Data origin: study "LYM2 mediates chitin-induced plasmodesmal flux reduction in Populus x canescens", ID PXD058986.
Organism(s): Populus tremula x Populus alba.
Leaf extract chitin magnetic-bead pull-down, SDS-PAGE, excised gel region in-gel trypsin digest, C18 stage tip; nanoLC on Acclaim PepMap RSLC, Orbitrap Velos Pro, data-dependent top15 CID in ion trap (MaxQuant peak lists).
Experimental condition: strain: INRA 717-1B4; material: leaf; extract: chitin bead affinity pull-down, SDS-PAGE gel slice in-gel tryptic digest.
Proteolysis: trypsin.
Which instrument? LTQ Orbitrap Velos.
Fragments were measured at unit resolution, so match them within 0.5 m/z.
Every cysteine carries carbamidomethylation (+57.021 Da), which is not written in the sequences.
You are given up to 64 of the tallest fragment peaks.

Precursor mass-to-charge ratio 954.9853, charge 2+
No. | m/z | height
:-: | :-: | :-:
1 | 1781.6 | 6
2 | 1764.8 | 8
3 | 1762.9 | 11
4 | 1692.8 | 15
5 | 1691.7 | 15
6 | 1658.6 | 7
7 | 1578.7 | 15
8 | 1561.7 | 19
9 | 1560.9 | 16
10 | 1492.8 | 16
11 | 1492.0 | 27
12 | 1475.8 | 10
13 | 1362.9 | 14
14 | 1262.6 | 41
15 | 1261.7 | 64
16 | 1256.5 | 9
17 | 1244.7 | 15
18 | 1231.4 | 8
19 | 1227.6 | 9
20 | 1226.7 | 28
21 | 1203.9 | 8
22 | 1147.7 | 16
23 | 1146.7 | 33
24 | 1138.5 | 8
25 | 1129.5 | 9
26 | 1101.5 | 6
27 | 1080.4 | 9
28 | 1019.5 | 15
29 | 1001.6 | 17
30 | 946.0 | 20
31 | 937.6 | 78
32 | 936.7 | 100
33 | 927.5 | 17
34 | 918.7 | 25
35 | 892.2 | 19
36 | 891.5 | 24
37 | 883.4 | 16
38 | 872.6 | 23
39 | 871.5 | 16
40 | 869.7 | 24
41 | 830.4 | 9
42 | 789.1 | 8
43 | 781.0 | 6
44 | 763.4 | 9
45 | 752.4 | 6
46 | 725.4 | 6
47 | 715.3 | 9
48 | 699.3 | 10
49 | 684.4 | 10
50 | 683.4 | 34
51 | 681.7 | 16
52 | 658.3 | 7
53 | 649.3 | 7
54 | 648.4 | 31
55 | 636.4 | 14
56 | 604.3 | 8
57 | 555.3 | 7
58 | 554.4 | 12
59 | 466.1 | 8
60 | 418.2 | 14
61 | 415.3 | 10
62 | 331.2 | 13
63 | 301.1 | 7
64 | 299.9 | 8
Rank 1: RLNAVESTFQDTESIAK
Certainty: 0.99
Modifications: none
Chemical formula: C81H133N23O30
Theoretical neutral mass: 1907.9589 Da
Bonds covered: 10 of 16
Precursor neutral mass: 1907.956 Da
Order not fixed by the main ion series: R1-V5, S7-T8, T12-E13
Peak annotations: {"331.2": "y3", "418.2": "y4", "648.4": "y6", "763.4": "y7", "891.5": "y8", "1226.7": "y11", "554.4": "b5", "683.4": "b6", "871.5": "b8", "1146.7": "b10", "1261.7": "b11", "1578.7": "b14", "1691.7": "b15", "1762.9": "b16", "752.4": "b7-H2O", "1244.7": "b11-NH3", "1560.9": "b14-H2O", "1561.7": "b14-NH3", "781.0": "b14-H2O++", "946.0": "precursor-H2O++", "649.3": "y6 iso1", "684.4": "b6 iso1", "1147.7": "b10 iso1", "1227.6": "y11 iso1", "1262.6": "b11 iso1", "1692.8": "b15 iso1"}